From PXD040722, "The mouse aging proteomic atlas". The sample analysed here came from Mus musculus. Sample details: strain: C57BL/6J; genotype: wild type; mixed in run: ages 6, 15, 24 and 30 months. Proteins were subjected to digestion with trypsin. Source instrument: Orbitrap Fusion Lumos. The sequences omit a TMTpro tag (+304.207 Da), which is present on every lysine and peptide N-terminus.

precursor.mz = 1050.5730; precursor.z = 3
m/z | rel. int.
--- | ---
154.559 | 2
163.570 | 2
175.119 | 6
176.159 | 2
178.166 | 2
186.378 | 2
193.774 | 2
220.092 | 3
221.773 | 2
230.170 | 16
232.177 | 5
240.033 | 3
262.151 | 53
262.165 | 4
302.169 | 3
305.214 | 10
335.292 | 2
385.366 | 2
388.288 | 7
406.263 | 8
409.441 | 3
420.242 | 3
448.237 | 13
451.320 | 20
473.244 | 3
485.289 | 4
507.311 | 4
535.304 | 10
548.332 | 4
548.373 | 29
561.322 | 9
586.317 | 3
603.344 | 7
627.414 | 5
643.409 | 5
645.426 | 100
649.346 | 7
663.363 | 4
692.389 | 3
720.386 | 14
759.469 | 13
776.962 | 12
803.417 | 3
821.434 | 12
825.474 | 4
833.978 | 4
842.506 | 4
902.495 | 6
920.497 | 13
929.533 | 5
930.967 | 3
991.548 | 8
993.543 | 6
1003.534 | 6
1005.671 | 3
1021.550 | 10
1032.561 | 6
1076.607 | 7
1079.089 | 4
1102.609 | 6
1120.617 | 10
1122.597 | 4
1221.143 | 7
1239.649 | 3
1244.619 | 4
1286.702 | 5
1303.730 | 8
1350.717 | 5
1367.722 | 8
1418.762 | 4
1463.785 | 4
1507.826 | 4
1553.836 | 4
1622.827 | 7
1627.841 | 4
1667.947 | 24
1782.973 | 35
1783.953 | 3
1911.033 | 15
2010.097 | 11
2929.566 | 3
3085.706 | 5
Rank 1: TEGGATVTVKDDQVFSM[Oxidation]NPPK (confident)
Mods: oxidation on M17
Chemical formula: C119[13C]21H228N28[15N]6O44S
Precursor error: +2.4 ppm
Backbone bonds with an ion: 19 of 20
From protein: Myosin-4 (Myh4, Q5SX39)
Residues: 64-84
Precursor neutral mass: 3148.697 Da
Stretches of unproven order: none
Annotation:
- int TVT, 302.17
- intact tag, 305.21
- b1, 406.26
- y1, 451.32
- a2, 507.31
- b2, 535.30
- y2, 548.37
- y3-H2O, 627.41
- y3, 645.43
- b4, 649.35
- int KDD, 663.36
- a5, 692.39
- b5, 720.39
- y4, 759.47
- b10²⁺, 776.96
- b6-H2O, 803.42
- b6, 821.43
- b11-H2O²⁺, 825.47
- y5-CH4SO, 842.51
- b7-H2O, 902.50
- b7, 920.50
- y6-CH4SO, 929.53
- y6, 993.54
- b8-H2O, 1003.53
- b8, 1021.55
- y7-CH4SO, 1076.61
- b15²⁺, 1079.09
- b9-H2O, 1102.61
- b9, 1120.62
- b16²⁺, 1122.60
- b18-NH3²⁺, 1244.62
- y9-CH4SO, 1303.73
- y9-NH3, 1350.72
- y9, 1367.72
- y10-CH4SO, 1418.76
- b11, 1667.95
- b12, 1782.97
- b13, 1911.03
- b14, 2010.10